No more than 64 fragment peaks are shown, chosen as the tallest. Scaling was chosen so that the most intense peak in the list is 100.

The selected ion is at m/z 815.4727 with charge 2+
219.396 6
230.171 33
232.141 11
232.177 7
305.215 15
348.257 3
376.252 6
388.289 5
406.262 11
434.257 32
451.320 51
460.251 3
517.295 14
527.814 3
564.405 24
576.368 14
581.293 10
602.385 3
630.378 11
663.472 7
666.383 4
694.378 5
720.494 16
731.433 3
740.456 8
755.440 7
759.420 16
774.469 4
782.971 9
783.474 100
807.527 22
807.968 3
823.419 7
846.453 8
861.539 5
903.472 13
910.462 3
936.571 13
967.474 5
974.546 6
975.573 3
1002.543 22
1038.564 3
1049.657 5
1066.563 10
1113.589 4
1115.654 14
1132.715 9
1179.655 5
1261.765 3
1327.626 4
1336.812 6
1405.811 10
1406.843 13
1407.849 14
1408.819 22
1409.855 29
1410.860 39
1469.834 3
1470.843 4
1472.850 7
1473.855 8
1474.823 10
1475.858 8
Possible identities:
* (+304.21)-EM(+15.99)IESGVIK(+304.21), probability 99%
Theoretical neutral mass: 1628.9304 Da | Precursor error: +0.2 ppm | Cleavages seen: 8 of 8 | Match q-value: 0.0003 | Precursor neutral mass: 1628.931 Da | Order not shown by the fragments: none
Interpreted peaks:
219.396 6 unknown
230.171 33 unknown
232.141 11 unknown
232.177 7 unknown
305.215 15 whole tag
348.257 3 unknown
376.252 6 unknown
388.289 5 unknown
406.262 11 a1
434.257 32 b1
451.320 51 y1
460.251 3 unknown
517.295 14 b2-CH4SO
527.814 3 unknown
564.405 24 y2
576.368 14 unknown
581.293 10 b2
602.385 3 unknown
630.378 11 b3-CH4SO
663.472 7 y3
666.383 4 a3
694.378 5 b3
720.494 16 y4
731.433 3 unknown
740.456 8 unknown
755.440 7 unknown
759.420 16 b4-CH4SO
774.469 4 unknown
782.971 9 unknown
783.474 100 precursor-CH4SO 2+
807.527 22 y5
807.968 3 unknown
823.419 7 b4
846.453 8 b5-CH4SO
861.539 5 unknown
903.472 13 b6-CH4SO
910.462 3 unknown
936.571 13 y6
967.474 5 b6
974.546 6 unknown
975.573 3 unknown
1002.543 22 b7-CH4SO
1038.564 3 unknown
1049.657 5 y7
1066.563 10 unknown
1113.589 4 unknown
1115.654 14 unknown
1132.715 9 unknown
1179.655 5 y8-NH3
1261.765 3 unknown
1327.626 4 unknown
1336.812 6 unknown
1405.811 10 unknown
1406.843 13 unknown
1407.849 14 unknown
1408.819 22 unknown
1409.855 29 unknown
1410.860 39 unknown
1469.834 3 unknown
1470.843 4 unknown
1472.850 7 unknown
1473.855 8 unknown
1474.823 10 unknown
1475.858 8 unknown

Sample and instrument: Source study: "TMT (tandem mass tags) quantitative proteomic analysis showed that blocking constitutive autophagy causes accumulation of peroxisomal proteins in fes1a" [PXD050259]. Organism of origin: Arabidopsis thaliana. Conditions of this sample: material: seedlings; medium: MS solid medium. The protein sample was treated with trypsin for digestion. Fragmentation: HCD; instrument: Q Exactive HF.